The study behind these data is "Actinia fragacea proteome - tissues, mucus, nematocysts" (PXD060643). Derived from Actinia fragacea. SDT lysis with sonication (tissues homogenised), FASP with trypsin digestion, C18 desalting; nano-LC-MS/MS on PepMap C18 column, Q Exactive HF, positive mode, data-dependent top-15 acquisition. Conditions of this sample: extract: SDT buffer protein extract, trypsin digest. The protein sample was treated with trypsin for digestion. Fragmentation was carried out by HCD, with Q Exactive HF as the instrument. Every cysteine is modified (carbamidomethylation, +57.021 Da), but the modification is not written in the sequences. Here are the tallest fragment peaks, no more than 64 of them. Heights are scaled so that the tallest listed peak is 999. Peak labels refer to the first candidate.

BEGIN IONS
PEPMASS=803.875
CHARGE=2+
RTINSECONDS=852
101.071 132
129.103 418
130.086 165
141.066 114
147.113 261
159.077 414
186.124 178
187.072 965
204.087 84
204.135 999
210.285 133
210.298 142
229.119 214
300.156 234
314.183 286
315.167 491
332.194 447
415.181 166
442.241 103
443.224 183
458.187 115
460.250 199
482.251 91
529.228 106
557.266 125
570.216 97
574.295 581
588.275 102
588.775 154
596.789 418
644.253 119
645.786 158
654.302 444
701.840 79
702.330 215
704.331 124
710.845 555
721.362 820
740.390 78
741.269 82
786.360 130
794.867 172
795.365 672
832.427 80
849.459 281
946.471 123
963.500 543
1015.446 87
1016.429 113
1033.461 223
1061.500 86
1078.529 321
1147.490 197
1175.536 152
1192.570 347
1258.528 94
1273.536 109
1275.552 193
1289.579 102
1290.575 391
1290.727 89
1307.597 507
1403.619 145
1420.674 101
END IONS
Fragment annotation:
y1 147.113
y2 204.135
y3 332.194
y4 460.250
y5 574.295
y6 721.362
y7 849.459
y8 963.500
y8(2+) 482.251
y9 1078.529
y10 1192.570
y10(2+) 596.789
y11 1307.597
y11(2+) 654.302
y12 1420.674
y12(2+) 710.845
b2 187.072
b3 300.156
b4 415.181
b5 529.228
b6 644.253
b9 1033.461
b11 1275.552
b12 1403.619
y1-H2O 129.103
y1-NH3 130.086
y2-H2O 186.124
y3-H2O 314.183
y3-NH3 315.167
y4-H2O 442.241
y4-NH3 443.224
y5-NH3 557.266
y6-NH3 704.331
y7-NH3 832.427
y8-NH3 946.471
y9-NH3 1061.500
y10-NH3 1175.536
y10-NH3(2+) 588.275
y11-H2O 1289.579
y11-NH3 1290.575
y11-NH3(2+) 645.786
y12-H2O(2+) 701.840
y12-NH3(2+) 702.330
b7-NH3 741.269
b9-H2O 1015.446
b9-NH3 1016.429
b11-NH3 1258.528
a2 159.077
precursor-H2O(2+) 794.867
precursor-NH3(2+) 795.365
internal ID 229.119
internal IDND 458.187
Imm-Q 101.071
Sequence: GEIDNDNKFNQQGK (secure, 99%)
Monoisotopic mass: 1605.7383 Da | Cleavages seen: 12 of 13 | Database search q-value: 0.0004 | Specificity: one end was not made by the enzyme | Order not fixed by the main ion series: G1-E2